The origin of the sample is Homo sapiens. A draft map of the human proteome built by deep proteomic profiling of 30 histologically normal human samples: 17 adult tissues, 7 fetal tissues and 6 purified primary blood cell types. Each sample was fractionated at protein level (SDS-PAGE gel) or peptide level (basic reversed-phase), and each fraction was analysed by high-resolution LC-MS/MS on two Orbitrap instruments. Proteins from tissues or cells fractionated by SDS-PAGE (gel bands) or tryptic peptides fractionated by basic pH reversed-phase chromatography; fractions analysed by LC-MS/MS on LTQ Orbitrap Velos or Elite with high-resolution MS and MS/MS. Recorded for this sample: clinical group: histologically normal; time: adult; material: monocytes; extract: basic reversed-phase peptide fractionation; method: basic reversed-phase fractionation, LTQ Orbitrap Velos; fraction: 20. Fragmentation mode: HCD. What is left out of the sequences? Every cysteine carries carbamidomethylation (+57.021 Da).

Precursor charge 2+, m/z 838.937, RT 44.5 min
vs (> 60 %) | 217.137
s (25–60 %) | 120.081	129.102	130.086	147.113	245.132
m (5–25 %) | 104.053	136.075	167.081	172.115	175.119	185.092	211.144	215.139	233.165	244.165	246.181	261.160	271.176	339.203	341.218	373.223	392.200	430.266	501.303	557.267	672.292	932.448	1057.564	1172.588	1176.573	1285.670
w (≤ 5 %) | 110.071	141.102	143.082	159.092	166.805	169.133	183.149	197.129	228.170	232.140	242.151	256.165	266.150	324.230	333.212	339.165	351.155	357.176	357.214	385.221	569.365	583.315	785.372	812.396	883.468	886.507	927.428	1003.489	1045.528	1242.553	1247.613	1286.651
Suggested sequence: MLFIDGDRIDAPSVK (prob. 99%)
Elemental formula: C74H121N19O23S
Matched intensity: 68%
Cleavages seen: 9 of 14
Source protein: Xaa-Pro aminopeptidase 1 (XPNPEP1, Q9NQW7)
Position in protein: 234-248
Residues whose order the peaks leave open: M1-L2, G6-D10
Peak assignments: 104.053 [immonium M], 120.081 [immonium F], 129.102 [y1-H2O+], 130.086 [y1-NH3+], 147.113 [y1+], 167.081 [int(PS-H2O)], 185.092 [int(PS)], 217.137 [a2+], 228.170 [y2-H2O+], 233.165 [int(LF-CO)], 245.132 [b2+], 246.181 [y2+], 261.160 [int(LF)], 333.212 [y3+], 385.221 [int(DRI)], 392.200 [b3+], 430.266 [y4+], 501.303 [y5+], 1057.564 [y10+], 1172.588 [y11+], 1176.573 [b10+], 1247.613 [b11+], 1285.670 [y12+]